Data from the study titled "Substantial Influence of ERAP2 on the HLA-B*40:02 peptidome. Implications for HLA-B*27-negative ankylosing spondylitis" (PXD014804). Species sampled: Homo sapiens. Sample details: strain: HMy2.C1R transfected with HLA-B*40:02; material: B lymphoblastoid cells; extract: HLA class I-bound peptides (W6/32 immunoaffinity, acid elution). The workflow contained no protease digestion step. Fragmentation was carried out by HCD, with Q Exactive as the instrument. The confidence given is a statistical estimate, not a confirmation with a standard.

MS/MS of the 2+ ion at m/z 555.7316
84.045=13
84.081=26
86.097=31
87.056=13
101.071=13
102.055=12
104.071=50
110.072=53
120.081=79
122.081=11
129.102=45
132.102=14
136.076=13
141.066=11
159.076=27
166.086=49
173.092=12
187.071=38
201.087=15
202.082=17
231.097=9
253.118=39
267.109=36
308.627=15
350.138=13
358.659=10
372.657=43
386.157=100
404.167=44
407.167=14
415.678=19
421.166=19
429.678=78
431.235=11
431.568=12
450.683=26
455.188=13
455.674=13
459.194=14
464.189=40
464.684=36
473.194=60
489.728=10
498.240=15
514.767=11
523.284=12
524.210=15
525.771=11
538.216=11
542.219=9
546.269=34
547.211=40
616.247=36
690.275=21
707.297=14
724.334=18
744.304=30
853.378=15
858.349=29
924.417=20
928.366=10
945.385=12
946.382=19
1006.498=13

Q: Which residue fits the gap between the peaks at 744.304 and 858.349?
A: Observed 114.045, residue mass 114.043, matched to asparagine (N).

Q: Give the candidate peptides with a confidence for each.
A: HEHPDQNSF
P(correct): 0.99
Other possibilities: none in contention

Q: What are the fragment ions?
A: y1 = 166.086, y2 = 253.118, y6 = 707.297, b2 = 267.109, b3 = 404.167, b5 = 616.247, b5^2+ = 308.627, b6 = 744.304, b6^2+ = 372.657, b7 = 858.349, b7^2+ = 429.678, b8 = 945.385, b8^2+ = 473.194, y3-NH3 = 350.138, y6-NH3 = 690.275, b3-H2O = 386.157, b7-NH3^2+ = 421.166, b8-H2O^2+ = 464.189, b8-NH3^2+ = 464.684, internal NS = 202.082, internal PDQN = 455.188, internal PDQNS = 542.219, imm. E-H2O = 84.045, imm. N = 87.056, imm. Q = 101.071, imm. E = 102.055, imm. H = 110.072, imm. F = 120.081

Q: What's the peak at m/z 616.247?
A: m/z 616.247 is due to b5, that is, the first 5 residues (HEHPD), charge 1+.